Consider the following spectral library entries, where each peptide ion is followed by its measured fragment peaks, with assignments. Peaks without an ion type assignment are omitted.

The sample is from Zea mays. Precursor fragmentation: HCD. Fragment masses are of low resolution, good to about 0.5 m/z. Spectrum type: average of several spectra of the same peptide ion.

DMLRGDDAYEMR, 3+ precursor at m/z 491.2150
613.53: 100 y10 2+
803.48: 97 b7
136.09: 86 immonium Y
306.27: 82 y2
435.29: 79 y3
598.43: 72 y4
219.22: 43 a2
874.47: 42 b8
175.19: 32 y1
804.46: 24 b7 isotope
688.45: 23 b6
669.43: 22 y5
289.22: 17 y2-NH3
599.43: 16 y4 isotope
417.28: 15 y3-H2O
556.71: 14 y9 2+
604.54: 13 y10-H2O 2+
785.45: 13 b7-H2O
956.49: 10 y8
436.29: 10 y3 isotope
784.44: 10 y6
679.11: 10 y11 2+
247.19: 10 b2
875.47: 10 b8 isotope
670.42: 8 y5 isotope
218.25: 8 y3 2+
299.79: 6 y4 2+
229.22: 6 b2-H2O
Probability: 99%